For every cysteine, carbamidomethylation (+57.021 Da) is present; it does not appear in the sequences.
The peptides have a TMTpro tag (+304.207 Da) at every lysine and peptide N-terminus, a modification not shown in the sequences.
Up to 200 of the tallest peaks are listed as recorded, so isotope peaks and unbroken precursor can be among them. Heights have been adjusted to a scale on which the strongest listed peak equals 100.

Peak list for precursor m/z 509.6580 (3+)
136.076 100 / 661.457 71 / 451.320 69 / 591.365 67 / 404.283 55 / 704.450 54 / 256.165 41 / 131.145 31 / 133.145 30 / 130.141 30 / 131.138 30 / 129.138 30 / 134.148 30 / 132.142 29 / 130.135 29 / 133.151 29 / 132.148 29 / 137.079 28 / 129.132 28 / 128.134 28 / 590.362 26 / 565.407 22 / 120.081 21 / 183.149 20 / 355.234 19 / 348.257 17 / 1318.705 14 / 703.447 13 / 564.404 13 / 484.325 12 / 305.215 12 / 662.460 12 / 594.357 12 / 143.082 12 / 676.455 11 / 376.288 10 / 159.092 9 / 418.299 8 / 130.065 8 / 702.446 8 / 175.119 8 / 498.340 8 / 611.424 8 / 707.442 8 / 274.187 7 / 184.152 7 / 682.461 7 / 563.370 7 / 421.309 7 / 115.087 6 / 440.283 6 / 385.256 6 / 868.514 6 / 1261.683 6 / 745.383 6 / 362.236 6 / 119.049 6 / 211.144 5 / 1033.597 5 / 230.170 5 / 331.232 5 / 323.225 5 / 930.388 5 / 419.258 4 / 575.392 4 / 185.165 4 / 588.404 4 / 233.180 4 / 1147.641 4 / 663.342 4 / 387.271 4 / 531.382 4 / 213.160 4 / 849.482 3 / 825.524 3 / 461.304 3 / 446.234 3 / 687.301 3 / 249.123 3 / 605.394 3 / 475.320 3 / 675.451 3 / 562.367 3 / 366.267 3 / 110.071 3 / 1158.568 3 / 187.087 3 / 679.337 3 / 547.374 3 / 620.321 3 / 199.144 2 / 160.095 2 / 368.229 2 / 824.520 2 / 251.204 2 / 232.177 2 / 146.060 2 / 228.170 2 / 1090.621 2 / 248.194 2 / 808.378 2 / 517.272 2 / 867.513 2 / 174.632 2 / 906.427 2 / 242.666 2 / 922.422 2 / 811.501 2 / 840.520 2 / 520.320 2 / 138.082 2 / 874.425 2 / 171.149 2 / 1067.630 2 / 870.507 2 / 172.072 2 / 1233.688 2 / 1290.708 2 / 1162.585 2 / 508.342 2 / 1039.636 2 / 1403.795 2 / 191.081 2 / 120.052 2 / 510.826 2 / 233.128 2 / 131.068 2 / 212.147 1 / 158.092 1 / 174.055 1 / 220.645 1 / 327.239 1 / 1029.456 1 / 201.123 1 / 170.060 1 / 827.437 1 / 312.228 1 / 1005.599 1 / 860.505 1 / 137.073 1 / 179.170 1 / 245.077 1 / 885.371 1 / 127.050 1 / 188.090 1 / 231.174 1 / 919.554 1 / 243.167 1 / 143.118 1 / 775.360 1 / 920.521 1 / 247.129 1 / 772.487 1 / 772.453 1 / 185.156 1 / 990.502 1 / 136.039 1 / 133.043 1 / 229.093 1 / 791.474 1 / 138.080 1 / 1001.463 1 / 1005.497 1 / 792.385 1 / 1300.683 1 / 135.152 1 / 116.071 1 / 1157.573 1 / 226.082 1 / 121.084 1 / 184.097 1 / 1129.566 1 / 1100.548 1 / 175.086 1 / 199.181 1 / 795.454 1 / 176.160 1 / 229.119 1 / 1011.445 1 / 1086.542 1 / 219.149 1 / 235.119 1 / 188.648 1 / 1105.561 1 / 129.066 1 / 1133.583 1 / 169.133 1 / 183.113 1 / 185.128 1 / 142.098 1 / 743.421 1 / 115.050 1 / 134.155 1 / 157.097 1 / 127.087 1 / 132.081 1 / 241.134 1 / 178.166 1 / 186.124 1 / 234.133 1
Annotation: 451.320: y1+, 564.404: y2+, 661.457: y3+, 331.232: y3++, 824.520: y4+, 404.283: b1+, 590.362: b2+, 703.447: b3+, 547.374: y2-NH3+, 376.288: a1+, 562.367: a2+, 675.451: a3+, 136.076: Y immonium, 159.092: W immonium, 305.215: cleaved tag, 128.134: reporter, 129.132: reporter, 129.138: reporter, 130.135: reporter, 130.141: reporter, 131.138: reporter, 131.145: reporter, 132.142: reporter, 132.148: reporter, 133.145: reporter, 133.151: reporter, 134.148: reporter, 134.155: reporter, 135.152: reporter, 137.079: Y immonium iso1, 138.082: Y immonium iso2, 160.095: W immonium iso1, 662.460: y3+ iso1
First choice: VWIYPIK
Estimated probability: 0.99
Mods: only the fixed ones
Formula: C64[13C]14H121N11[15N]4O15
Precursor mass error: +0.3 ppm
Intensity explained: 53%
Bonds covered: 6 of 6
Protein: Mitochondrial amidoxime reducing component 2 (Mtarc2, O88994)
Protein's organism: Rattus norvegicus
Residues the ladder does not order: none

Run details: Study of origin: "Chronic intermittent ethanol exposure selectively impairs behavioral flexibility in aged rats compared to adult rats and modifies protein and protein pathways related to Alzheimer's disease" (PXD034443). Biological source: Rattus norvegicus. The sample: material: hippocampus; time: aged (70 weeks old at start); tmt mix: ethanol gavage and water gavage rats; fraction: 3. Peptides were produced with trypsin as the protease. Spectra from Q Exactive HF.